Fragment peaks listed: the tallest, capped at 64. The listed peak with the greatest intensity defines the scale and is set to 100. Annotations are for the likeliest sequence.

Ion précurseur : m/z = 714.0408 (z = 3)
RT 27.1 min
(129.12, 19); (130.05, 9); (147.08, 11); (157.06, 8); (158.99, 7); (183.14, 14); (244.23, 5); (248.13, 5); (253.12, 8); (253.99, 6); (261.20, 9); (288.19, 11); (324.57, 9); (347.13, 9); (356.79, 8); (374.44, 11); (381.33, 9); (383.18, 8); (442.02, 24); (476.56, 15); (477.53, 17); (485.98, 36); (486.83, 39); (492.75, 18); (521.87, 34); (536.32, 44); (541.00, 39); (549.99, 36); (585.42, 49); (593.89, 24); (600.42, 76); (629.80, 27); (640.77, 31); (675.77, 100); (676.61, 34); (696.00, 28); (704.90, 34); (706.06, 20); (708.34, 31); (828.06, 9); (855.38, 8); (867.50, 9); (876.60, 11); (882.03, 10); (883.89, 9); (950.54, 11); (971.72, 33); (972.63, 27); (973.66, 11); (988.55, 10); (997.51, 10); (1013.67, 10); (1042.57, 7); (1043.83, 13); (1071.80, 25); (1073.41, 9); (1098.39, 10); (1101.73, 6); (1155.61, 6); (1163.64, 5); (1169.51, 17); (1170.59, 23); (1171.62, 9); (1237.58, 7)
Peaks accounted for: 147.08: y1 +K | 374.44: y3 +QV | 971.72: y8 | 1042.57: y9 +A | 521.87: y9++ | 629.80: y11++ +SE | 675.77: y18+++ | 253.12: b2 +DH | 442.02: b8++ | 1098.39: b10 +SE | 549.99: b10++ | 1169.51: b11 +A | 585.42: b11++ | 883.89: b16++ | 997.51: b18++ +QV | 129.12: y1-H2O | 541.00: b10-H2O++ | 988.55: b18-H2O++ | 381.33: y6++ or a3 | 708.34: prec-H2O+++
Candidate: DHRGTMIASEAPLLHHQVK (99%)
Molecular formula: C92H150N30O27S
Calculated mass: 2139.1007 Da
Matched intensity: 40%
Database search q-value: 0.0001
From protein: Large ribosomal subunit protein uL24m (Mrpl24, Q9CQ06)
Residues: 103-121

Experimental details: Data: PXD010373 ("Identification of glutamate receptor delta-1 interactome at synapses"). The sample derives from Mus musculus. The study maps proteins that bind the glutamate receptor delta-1 (GluD1) at developing synapses, to explain how it organises inhibitory synapses. GluD1 was immunoprecipitated from synaptic membrane fractions of postnatal day 15 mouse brains in three independent replicates, each compared with a control pull-down using total rabbit IgG. Conditions of this sample: strain: Swiss; material: brain synaptic membrane fraction; time: postnatal day 15; extract: immunoprecipitation, on-bead tryptic digest. Proteolytic enzyme: trypsin. Instrument and fragmentation method: Orbitrap Fusion Lumos, HCD. Fragment m/z values are accurate only to about 0.5.